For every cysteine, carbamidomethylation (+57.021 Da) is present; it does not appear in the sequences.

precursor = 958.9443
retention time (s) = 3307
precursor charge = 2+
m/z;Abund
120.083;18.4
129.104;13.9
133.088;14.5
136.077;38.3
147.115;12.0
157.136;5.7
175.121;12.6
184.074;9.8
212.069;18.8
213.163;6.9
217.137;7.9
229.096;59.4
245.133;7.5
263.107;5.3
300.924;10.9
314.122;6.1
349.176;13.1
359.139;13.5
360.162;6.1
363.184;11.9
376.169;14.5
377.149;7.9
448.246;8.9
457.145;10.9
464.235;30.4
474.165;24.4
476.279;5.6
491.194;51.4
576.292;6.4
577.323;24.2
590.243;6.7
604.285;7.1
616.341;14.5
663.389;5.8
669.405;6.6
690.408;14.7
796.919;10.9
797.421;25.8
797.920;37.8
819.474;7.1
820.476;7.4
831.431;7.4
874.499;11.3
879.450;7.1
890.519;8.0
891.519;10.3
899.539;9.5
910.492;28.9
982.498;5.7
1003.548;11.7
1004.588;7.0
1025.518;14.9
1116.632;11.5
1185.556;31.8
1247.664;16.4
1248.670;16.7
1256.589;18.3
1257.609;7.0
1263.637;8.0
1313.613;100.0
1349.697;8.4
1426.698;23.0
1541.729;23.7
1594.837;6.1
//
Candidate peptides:
1. NNFDIGACDGYIITGMR, probability 0.99
PTMs: only the fixed ones
Molecular formula: C81H125N23O27S2
Error: +9.6 ppm
Matched intensity: 59%
Bond coverage: 13 of 16
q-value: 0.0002
Source protein: LacI family DNA-binding transcriptional regulator (RAK27_08050, A0AAW9JQ64)
Position in protein: 101-117
Protein's organism: Carnobacterium maltaromaticum
Neutral mass: 1915.874 Da
Residues whose order the peaks leave open: G10-Y11, G15-M16
Assigned peaks: 120.083 -> F immonium, 136.077 -> Y immonium, 175.121 -> y1, 212.069 -> b2-NH3, 229.096 -> b2, 263.107 -> internal-FD, 359.139 -> b3-NH3, 363.184 -> y3, 376.169 -> b3, 377.149 -> internal-NFD, 464.235 -> y4, 474.165 -> b4-NH3, 491.194 -> b4, 577.323 -> y5, 604.285 -> b5, 690.408 -> y6, 910.492 -> y8, 1025.518 -> y9, 1185.556 -> y10, 1256.589 -> y11, 1313.613 -> y12, 1426.698 -> y13, 1541.729 -> y14
Probable second peptide in the scan: VLTAANVMIEPTTVSLEK, charge 2, m/z 958.54; its peaks: 147.115 -> y1, 213.163 -> b2, 476.279 -> y4, 669.405 -> b7, 874.499 -> y8, 1003.548 -> y9, 1116.632 -> y10, 1247.664 -> y11

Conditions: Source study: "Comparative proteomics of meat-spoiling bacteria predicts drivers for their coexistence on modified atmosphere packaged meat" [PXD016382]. The sample: material: bacterial cells; medium: meat simulation medium; time: exponential growth phase. The proteins had been digested by trypsin. Spectra from Q Exactive HF-X, fragmentation method HCD.